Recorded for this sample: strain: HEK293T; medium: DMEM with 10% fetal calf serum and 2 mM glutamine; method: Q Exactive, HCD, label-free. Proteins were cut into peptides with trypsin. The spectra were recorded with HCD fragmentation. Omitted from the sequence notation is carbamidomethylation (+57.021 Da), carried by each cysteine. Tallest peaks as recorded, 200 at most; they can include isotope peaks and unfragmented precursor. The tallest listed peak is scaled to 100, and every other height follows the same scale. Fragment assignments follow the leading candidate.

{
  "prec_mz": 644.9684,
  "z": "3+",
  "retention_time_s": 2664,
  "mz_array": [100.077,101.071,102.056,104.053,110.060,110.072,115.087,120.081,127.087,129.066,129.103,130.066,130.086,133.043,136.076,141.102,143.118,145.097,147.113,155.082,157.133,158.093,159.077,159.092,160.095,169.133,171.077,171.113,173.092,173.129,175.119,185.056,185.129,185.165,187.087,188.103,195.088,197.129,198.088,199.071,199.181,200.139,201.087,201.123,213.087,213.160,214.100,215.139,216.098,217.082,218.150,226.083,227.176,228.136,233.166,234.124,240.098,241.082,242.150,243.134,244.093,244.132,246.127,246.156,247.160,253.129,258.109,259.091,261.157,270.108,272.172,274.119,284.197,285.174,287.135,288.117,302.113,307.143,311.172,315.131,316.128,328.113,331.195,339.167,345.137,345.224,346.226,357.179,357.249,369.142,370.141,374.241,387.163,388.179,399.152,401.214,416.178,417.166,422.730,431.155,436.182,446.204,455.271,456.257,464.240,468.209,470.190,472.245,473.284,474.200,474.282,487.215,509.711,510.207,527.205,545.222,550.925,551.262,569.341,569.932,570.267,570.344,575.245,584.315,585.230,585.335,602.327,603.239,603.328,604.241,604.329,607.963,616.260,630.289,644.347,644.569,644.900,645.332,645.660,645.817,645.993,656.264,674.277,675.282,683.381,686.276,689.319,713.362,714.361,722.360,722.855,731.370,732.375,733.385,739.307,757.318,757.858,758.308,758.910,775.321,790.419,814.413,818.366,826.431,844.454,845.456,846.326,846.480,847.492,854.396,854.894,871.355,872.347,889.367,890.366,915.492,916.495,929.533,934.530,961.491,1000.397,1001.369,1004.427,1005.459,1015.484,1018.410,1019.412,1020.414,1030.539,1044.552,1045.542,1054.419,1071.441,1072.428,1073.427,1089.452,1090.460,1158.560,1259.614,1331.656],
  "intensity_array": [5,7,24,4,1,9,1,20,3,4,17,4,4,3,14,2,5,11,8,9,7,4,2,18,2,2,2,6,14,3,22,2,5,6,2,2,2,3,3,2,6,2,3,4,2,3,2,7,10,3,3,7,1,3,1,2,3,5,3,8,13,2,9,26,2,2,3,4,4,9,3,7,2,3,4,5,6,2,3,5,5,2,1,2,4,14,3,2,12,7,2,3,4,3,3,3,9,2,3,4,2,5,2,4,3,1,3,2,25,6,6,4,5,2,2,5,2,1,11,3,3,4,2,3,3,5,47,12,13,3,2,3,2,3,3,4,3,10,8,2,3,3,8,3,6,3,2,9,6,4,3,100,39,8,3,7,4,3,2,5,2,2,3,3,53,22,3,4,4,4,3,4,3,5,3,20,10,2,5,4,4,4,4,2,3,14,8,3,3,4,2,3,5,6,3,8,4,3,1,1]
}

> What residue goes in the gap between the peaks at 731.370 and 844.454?
The difference is 113.084, which corresponds to leucine or isoleucine (L/I), residue mass 113.084.

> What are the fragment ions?
175.12 (y1 +R) | 246.16 (y2 +A) | 345.22 (y3 +V) | 473.28 (y4 +Q) | 602.33 (y5 +E) | 731.37 (y6 +E) | 844.45 (y7 +I) | 422.73 (y7^2+) | 915.49 (y8 +A) | 1259.61 (y11 +TNE) | 173.09 (b2 +AT) | 288.12 (b3 +D) | 474.20 (b4 +W) | 603.24 (b5 +E) | 674.28 (b6 +A) | 775.32 (b7 +T) | 889.37 (b8 +N) | 1018.41 (b9 +E) | 1089.45 (b10 +A) | 158.09 (y1-NH3) | 455.27 (y4-H2O) | 456.26 (y4-NH3) | 584.32 (y5-H2O) | 713.36 (y6-H2O) | 357.18 (y6-H2O^2+) | 155.08 (b2-H2O) | 270.11 (b3-H2O) | 585.23 (b5-H2O) | 656.26 (b6-H2O) | 757.32 (b7-H2O) | 871.36 (b8-H2O) | 872.35 (b8-NH3) | 1000.40 (b9-H2O) | 1071.44 (b10-H2O) | 1072.43 (b10-NH3) | 145.10 (a2) | 446.20 (a4) | 575.25 (a5) | 143.12 (int VA-CO) | 157.13 (int AI-CO) | 171.11 (int VA) | 185.13 (int AI) | 188.10 (int TN-CO) | 198.09 (int TN-H2O) | 199.07 (int TD-H2O) | 200.14 (int QV-CO) | 201.09 (int EA) | 215.14 (int IE-CO) | 216.10 (int TN) | 217.08 (int TD) | 226.08 (int NE-H2O) | 228.14 (int QV) | 240.10 (int EQ-H2O) | 241.08 (int EE-H2O) | 243.13 (int IE) | 244.09 (int NE) | 258.11 (int EQ) | 259.09 (int EE) | 274.12 (int DW-CO) | 287.14 (int ATN) | 302.11 (int DW) | 315.13 (int NEA) | 316.13 (int WE) | 416.18 (int EATN) | 431.16 (int DWE) | 101.07 (imm Q) | 102.06 (imm E) | 159.09 (imm W) | 160.10 (imm W M+1) | 247.16 (y2 M+1) | 346.23 (y3 M+1) | 603.33 (y5 M+1) | 604.24 (b5 M+1) | 604.33 (y5 M+2) | 675.28 (b6 M+1) | 714.36 (y6-H2O M+1) | 732.38 (y6 M+1) | 733.39 (y6 M+2) | 845.46 (y7 M+1) | 890.37 (b8 M+1) | 916.50 (y8 M+1) | 1019.41 (b9 M+1) | 1020.41 (b9 M+2) | 1073.43 (b10-NH3 M+1) | 1090.46 (b10 M+1)

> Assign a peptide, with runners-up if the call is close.
ATDWEATNEAIEEQVAR
Estimated probability: 99%

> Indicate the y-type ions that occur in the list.
y1, y2, y3, y4, y5, y6, y7, y8 and y11.